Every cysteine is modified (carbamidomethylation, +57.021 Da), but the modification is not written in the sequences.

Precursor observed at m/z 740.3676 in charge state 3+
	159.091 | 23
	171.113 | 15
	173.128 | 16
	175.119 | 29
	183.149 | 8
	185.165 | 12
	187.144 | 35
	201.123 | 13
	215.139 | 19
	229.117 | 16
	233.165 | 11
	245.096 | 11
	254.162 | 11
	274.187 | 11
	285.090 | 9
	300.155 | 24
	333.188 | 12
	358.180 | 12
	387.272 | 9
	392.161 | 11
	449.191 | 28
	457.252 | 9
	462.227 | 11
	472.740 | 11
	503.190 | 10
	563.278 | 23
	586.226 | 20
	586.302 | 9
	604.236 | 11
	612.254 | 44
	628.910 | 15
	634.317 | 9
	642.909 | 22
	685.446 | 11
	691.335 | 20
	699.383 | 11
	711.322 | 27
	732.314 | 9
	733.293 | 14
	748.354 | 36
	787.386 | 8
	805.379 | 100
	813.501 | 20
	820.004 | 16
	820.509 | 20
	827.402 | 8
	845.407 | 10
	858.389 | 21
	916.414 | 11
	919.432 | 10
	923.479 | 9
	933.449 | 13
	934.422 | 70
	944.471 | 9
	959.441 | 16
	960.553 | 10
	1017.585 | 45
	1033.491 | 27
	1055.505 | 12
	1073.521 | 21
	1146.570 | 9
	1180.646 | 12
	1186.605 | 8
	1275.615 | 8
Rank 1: TLDGTPM(+15.99)IVEIVEGGGATESAR
Certainty: 99%
Molecular formula: C92H155N25O36S; Theoretical neutral mass: 2218.0787 Da; Error: +1.0 ppm; Explained intensity: 48%; Source protein: RRM domain-containing protein (Esi_0370_0009, D8LLT1); Position in protein: 172-193; Protein's organism: Ectocarpus siliculosus; Residues whose order the peaks leave open: T1-L2, D3-M7, S20-A21
Labelled peaks: 175.119 -> y1; 187.144 -> a2; 201.123 -> internal LD-28; 215.139 -> b2; 229.117 -> internal LD; 245.096 -> internal PM(+15.99); 333.188 -> y3; 358.180 -> internal PM(+15.99)I; 462.227 -> y4; 563.278 -> y5; 634.317 -> y6; 691.335 -> y7; 732.314 -> b7; 748.354 -> y8; 805.379 -> y9; 827.402 -> b8-18; 845.407 -> b8; 916.414 -> y10-18; 934.422 -> y10; 944.471 -> b9; 1033.491 -> y11; 1055.505 -> b10-18; 1073.521 -> b10; 1146.570 -> y12; 1186.605 -> b11; 1275.615 -> y13

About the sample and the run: The sample was prepared from Ectocarpus siliculosus. Conditions of this sample: strain: Ec32; material: histones from isolated nuclei; extract: acid-extracted histones, SDS-PAGE gel band, protease digest. Proteolysis: trypsin. The mass spectrometer used was Q Exactive HF-X, with HCD as the fragmentation method.